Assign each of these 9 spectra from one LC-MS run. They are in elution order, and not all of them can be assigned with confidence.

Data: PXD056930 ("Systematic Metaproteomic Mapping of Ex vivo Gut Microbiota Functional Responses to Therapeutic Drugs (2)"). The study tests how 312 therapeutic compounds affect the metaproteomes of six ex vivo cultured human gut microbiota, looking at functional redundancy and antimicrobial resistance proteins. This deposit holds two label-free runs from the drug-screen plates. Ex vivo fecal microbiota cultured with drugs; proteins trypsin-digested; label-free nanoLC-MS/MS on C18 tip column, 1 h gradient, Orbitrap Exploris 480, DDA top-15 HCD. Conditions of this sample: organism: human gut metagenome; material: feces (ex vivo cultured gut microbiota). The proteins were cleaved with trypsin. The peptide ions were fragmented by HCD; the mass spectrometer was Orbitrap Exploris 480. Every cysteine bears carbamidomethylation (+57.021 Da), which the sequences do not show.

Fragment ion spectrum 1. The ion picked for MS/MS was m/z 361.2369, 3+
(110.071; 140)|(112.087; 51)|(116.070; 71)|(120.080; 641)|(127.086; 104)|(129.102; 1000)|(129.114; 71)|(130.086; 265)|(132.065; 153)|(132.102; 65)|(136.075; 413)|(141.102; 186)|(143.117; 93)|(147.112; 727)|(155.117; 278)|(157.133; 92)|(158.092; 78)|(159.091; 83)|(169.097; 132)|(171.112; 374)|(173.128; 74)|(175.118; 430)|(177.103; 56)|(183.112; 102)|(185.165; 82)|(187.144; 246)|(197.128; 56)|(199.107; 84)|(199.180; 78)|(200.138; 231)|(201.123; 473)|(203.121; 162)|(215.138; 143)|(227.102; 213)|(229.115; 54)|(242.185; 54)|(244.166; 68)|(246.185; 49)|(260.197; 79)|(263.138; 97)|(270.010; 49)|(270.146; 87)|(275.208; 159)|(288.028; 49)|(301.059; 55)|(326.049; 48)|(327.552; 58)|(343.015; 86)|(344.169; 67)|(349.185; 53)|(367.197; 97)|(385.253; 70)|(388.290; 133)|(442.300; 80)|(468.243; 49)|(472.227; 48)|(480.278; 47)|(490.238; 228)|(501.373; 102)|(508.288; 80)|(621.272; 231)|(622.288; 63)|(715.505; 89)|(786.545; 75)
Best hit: TPPATILIKK
Assignment confidence: high
What each peak is:
147.112,y1
275.208,y2
388.290,y3
501.373,y4
715.505,y6
786.545,y7
442.300,y8^2
327.552,y9^3
199.107,b2
367.197,b4
468.243,b5
129.102,y1-18
130.086,y1-17
349.185,b4-18
171.112,a2
270.146,int PAT
480.278,int PPATI

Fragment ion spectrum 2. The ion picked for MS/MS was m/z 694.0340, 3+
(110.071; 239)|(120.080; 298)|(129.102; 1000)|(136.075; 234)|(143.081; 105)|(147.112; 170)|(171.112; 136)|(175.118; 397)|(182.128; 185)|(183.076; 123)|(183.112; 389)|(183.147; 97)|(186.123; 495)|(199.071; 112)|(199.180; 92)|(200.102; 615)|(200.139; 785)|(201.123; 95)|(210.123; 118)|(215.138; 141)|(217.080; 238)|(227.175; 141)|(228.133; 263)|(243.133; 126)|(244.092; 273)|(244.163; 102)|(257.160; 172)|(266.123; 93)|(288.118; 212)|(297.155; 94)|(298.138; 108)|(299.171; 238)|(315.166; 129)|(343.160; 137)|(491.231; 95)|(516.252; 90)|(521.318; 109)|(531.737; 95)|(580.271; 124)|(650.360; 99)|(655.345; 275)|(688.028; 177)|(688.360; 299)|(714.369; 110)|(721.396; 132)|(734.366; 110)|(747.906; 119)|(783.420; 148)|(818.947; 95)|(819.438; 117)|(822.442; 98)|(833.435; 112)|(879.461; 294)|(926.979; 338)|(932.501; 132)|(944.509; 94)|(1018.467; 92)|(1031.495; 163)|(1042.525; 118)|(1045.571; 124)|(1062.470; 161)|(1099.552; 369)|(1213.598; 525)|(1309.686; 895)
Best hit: QVSEAAGKPLGYGTAEFAKR
Assignment confidence: high
What each peak is:
175.118,y1
521.318,y4
650.360,y5
721.396,y6
822.442,y7
879.461,y8
1042.525,y9
1099.552,y10
1309.686,y12
655.345,y12^2
747.906,y14^2
783.420,y15^2
818.947,y16^2
926.979,y18^2
228.133,b2
315.166,b3
210.123,b2-18
297.155,b3-18
298.138,b3-17
200.139,a2
688.028,prec-18^3
688.360,prec-17^3
143.081,int AA
171.112,int LG
186.123,int GK
199.071,int SE-18
200.102,int AAG
217.080,int SE
257.160,int AGK
288.118,int SEA
120.080,imm(F)
136.075,imm(Y)

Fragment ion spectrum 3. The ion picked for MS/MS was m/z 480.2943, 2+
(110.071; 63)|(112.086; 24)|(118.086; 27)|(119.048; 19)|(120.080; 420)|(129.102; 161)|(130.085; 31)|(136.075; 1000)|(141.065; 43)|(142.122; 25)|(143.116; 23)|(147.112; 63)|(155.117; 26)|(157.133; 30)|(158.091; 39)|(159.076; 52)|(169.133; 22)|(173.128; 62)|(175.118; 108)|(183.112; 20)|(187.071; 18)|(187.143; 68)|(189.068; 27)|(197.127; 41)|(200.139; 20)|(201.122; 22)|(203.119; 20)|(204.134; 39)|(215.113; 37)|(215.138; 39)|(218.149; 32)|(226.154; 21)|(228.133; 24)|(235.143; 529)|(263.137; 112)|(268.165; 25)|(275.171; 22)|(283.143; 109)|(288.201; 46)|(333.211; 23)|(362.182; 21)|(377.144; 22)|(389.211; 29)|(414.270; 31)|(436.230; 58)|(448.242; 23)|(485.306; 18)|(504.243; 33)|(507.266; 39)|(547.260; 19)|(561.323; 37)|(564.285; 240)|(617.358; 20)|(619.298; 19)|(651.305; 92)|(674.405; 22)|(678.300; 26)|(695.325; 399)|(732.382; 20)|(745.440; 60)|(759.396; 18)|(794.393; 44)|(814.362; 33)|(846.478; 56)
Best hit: ITAIIDSVK
Assignment confidence: fairly high
What each peak is:
147.112,y1
333.211,y3
448.242,y4
561.323,y5
674.405,y6
745.440,y7
846.478,y8
215.138,b2
129.102,y1-18
130.085,y1-17
197.127,b2-18
268.165,b3-18
187.143,a2
Probable second peptide in the scan: YVMGAGFGR, 2+, precursor 479.23. Ions: y1 175.118, b2 263.137, y4 436.230, y5 507.266, y6 564.285, y7 695.325, y8 794.393

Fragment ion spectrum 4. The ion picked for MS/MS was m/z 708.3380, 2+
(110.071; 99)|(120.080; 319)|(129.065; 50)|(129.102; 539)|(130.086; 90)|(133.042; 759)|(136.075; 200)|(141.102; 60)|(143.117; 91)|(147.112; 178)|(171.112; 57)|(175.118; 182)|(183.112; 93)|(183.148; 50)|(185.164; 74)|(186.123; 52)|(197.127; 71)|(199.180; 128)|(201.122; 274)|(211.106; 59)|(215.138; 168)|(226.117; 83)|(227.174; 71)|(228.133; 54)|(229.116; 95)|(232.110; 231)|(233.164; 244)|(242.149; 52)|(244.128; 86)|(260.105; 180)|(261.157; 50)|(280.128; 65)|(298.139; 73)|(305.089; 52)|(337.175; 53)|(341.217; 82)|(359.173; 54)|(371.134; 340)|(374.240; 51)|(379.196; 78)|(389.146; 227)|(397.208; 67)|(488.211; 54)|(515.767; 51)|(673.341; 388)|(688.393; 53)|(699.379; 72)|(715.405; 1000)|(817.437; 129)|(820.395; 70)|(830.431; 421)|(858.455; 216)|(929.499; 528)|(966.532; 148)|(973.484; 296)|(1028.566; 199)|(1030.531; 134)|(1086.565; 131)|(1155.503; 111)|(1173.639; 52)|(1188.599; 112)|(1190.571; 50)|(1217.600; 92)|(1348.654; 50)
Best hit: FISGESTVFDDAK
Assignment confidence: low
What each peak is:
147.112,y1
1155.503,y11
261.157,b2
129.102,y1-18
130.086,y1-17
201.122,y2-17
233.164,a2
120.080,imm(F)

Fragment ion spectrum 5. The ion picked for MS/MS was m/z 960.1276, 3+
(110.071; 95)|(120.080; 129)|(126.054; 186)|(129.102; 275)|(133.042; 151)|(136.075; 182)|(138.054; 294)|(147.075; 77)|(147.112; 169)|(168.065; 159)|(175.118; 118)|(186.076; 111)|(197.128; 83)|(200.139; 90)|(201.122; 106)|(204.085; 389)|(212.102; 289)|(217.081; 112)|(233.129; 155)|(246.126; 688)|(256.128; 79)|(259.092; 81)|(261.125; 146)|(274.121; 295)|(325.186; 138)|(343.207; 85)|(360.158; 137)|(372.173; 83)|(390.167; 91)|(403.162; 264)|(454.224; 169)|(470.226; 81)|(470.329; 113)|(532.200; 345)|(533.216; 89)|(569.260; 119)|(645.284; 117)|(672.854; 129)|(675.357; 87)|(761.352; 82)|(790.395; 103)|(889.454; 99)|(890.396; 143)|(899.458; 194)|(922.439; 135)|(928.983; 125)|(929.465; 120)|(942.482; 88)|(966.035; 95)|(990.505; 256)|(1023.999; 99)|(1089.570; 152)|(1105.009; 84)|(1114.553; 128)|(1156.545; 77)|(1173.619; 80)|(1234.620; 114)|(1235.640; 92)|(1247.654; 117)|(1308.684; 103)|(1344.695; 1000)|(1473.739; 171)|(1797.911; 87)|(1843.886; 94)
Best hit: CIEEIGTYDPNLEPSAVTVDEEAAKK
Assignment confidence: high
What each peak is:
147.112,y1
675.357,y6
790.395,y7
889.454,y8
990.505,y9
1089.570,y10
1247.654,y12
1344.695,y13
672.854,y13^2
1473.739,y14
1797.911,y17
899.458,y17^2
274.121,b2
403.162,b3
532.200,b4
645.284,b5
129.102,y1-18
133.042,a1
246.126,a2
200.139,int AK
201.122,int VT
212.102,int PN
256.128,int PSA
259.092,int EE
325.186,int PNL
372.173,int IEE
454.224,int PNLE
136.075,imm(Y)

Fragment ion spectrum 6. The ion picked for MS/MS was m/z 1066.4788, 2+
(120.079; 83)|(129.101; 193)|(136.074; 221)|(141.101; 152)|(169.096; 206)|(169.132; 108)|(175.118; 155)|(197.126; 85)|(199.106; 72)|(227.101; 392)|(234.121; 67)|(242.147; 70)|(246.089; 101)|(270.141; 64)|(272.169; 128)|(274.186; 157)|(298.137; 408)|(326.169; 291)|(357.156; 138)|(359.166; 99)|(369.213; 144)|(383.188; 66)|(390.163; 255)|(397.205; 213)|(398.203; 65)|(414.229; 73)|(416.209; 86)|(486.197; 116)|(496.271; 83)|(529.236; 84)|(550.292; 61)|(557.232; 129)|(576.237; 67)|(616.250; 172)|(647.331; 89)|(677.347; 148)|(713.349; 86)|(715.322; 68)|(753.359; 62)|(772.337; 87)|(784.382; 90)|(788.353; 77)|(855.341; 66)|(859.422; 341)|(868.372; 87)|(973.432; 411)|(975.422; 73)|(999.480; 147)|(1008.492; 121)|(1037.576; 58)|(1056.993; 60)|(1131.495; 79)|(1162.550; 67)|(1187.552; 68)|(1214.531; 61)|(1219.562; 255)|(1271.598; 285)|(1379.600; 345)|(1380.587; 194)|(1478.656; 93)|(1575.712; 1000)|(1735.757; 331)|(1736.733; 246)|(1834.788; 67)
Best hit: APEVCPVCGYSQAYFEVR
Assignment confidence: high
What each peak is:
175.118,y1
274.186,y2
550.292,y4
713.349,y5
784.382,y6
999.480,y8
1162.550,y9
1219.562,y10
1379.600,y11
1478.656,y12
1575.712,y13
788.353,y13^2
1735.757,y14
868.372,y14^2
1834.788,y15
169.096,b2
298.137,b3
397.205,b4
557.232,b5
753.359,b7
973.432,y16-18^2
141.101,a2
270.141,a3
369.213,a4
529.236,a5
169.132,int PV-28
197.126,int PV
199.106,int PE-28
227.101,int PE
326.169,int PEV
357.156,int VCP
486.197,int PEVC
120.079,imm(F)
136.074,imm(Y)

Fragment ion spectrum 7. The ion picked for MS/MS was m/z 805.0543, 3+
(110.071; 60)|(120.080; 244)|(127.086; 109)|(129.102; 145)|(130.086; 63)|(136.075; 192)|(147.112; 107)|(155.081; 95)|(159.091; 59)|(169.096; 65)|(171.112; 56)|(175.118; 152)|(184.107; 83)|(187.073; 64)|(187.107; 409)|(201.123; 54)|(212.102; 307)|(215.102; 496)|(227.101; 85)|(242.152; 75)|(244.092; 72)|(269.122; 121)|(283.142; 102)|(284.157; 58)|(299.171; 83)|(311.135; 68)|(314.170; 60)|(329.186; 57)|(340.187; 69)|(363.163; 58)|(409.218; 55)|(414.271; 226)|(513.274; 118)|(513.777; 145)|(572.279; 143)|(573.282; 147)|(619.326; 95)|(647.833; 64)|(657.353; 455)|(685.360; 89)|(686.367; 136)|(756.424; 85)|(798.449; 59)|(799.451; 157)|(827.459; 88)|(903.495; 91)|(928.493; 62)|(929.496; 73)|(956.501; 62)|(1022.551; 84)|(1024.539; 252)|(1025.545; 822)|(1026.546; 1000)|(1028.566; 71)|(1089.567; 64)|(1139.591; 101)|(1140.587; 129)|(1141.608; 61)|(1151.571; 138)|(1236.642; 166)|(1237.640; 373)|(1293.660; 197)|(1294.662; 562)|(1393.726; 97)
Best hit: FYTEVLGLSCTGEEAVPEQGVK
Assignment confidence: fairly high
What each peak is:
147.112,y1
657.353,y6
329.186,y6^2
756.424,y7
827.459,y8
956.501,y9
311.135,b2
129.102,y1-18
130.086,y1-17
283.142,a2
120.080,imm(F)
136.075,imm(Y)

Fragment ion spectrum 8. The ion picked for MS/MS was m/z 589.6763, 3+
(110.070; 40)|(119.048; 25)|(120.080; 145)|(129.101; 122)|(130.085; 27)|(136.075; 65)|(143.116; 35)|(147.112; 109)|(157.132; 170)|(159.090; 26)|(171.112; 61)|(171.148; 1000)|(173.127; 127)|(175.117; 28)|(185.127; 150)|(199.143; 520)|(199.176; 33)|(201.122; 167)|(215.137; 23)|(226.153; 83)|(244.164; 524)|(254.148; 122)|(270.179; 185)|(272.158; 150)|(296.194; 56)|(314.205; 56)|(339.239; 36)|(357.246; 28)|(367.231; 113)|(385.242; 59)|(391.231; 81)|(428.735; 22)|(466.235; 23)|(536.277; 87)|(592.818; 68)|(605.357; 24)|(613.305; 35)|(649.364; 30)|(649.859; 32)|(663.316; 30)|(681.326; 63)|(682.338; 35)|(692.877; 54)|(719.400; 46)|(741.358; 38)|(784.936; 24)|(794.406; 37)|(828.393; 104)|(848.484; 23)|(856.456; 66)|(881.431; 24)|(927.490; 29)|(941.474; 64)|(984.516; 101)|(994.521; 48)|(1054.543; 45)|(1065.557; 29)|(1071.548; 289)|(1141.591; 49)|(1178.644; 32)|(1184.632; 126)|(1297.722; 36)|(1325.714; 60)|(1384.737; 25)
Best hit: VVALSLLSGAHNTLFPK
Assignment confidence: high
What each peak is:
147.112,y1
244.164,y2
391.231,y3
605.357,y5
719.400,y6
856.456,y7
428.735,y7^2
927.490,y8
984.516,y9
1071.548,y10
536.277,y10^2
1184.632,y11
592.818,y11^2
1297.722,y12
649.364,y12^2
1384.737,y13
692.877,y13^2
784.936,y15^2
199.143,b2
270.179,b3
129.101,y1-18
130.085,y1-17
226.153,y2-18
171.148,a2
143.116,int VA-28
157.132,int AL-28
171.112,int VA
173.127,int LS-28
185.127,int AL
201.122,int LS
215.137,int TL
254.148,int ALS-18
272.158,int ALS
296.194,int LSL-18
314.205,int LSL
385.242,int ALSL
466.235,int HNTL
110.070,imm(H)
120.080,imm(F)
649.859,y12^2 isotope

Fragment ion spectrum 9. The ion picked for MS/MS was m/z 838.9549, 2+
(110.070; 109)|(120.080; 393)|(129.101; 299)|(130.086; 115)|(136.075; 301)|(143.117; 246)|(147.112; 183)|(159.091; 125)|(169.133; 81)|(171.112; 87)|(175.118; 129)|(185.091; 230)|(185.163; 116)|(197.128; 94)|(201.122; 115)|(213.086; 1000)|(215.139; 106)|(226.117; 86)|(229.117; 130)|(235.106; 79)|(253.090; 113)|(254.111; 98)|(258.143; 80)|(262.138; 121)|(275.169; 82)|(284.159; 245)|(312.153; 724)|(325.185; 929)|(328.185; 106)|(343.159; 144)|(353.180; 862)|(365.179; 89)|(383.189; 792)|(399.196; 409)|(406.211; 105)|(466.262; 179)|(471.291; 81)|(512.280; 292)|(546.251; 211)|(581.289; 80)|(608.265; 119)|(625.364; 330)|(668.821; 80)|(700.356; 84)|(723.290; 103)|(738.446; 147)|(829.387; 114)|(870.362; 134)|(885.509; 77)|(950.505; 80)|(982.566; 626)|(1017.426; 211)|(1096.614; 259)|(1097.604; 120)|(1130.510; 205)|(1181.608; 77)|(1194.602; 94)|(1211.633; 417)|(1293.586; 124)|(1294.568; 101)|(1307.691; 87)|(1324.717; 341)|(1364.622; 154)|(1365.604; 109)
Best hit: (-17.03)-QAAVLDNPFILLHDK
Assignment confidence: high
What each peak is:
147.112,y1
262.138,y2
399.196,y3
512.280,y4
625.364,y5
738.446,y6
885.509,y7
982.566,y8
1096.614,y9
1211.633,y10
1324.717,y11
254.111,b3
353.180,b4
466.262,b5
581.289,b6
129.101,y1-18
130.086,y1-17
1194.602,y10-17
1307.691,y11-17
226.117,a3
325.185,a4
328.185,int VLD
343.159,int LDN
471.291,int PFIL
110.070,imm(H)
120.080,imm(F)